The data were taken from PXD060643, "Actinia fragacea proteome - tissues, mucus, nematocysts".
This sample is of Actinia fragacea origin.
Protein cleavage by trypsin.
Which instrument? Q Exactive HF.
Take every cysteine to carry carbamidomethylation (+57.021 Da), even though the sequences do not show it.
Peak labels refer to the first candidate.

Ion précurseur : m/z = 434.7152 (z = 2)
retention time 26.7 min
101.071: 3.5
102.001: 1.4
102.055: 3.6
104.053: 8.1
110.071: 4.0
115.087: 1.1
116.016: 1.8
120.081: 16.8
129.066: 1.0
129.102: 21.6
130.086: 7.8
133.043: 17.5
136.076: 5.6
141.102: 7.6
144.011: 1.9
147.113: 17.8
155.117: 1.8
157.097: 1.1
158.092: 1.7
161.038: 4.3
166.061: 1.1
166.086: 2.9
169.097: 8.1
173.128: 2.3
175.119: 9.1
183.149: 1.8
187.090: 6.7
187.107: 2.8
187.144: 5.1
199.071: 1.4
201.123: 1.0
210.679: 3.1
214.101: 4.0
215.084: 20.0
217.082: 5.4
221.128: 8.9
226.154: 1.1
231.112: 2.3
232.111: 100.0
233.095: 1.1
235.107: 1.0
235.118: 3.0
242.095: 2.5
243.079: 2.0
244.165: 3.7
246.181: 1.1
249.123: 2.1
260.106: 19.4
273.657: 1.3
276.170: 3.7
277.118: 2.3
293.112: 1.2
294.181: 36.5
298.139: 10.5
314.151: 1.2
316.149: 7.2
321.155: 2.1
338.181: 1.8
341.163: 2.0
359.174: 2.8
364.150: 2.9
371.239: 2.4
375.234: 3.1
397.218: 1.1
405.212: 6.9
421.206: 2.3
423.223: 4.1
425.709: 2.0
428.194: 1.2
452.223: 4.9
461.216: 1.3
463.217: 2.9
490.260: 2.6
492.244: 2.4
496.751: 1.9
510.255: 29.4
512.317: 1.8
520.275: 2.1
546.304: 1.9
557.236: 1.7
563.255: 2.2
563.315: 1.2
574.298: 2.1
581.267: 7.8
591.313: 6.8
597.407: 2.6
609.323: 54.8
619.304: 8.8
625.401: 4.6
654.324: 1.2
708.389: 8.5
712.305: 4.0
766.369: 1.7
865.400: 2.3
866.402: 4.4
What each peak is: 147.113 = y1 +K; 294.181 = y2 +F; 423.223 = y3 +E; 510.255 = y4 +S; 609.323 = y5 +V; 708.389 = y6 +V; 260.106 = b2 +CV; 359.174 = b3 +V; 129.102 = y1-H2O; 130.086 = y1-NH3; 276.170 = y2-H2O; 405.212 = y3-H2O; 492.244 = y4-H2O; 591.313 = y5-H2O; 242.095 = b2-H2O; 341.163 = b3-H2O; 428.194 = b4-H2O; 557.236 = b5-H2O; 133.043 = a1; 232.111 = a2; 425.709 = p-H2O++; 169.097 = VS-H2O internal; 187.107 = VS internal; 199.071 = SE-H2O internal; 217.082 = SE internal; 249.123 = EF-CO internal; 277.118 = EF internal; 298.139 = VSE-H2O internal; 316.149 = VSE internal; 364.150 = SEF internal; 463.217 = VSEF internal; 102.055 = imm E; 120.081 = imm F
Ranked matches: {"CVVSEFK": "very high"}
Modifications: only the fixed ones
Chemical formula: C38H61N9O12S
Theoretical neutral mass: 867.4160 Da
Precursor error: -0.2 ppm
Share of listed intensity explained: 67%
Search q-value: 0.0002
From protein: Mammalian ependymin-related protein 1-like (LOC116299581, A0A6P8I695)
Residues: 96-102
Precursor neutral mass: 867.416 Da
Stretches of unproven order: none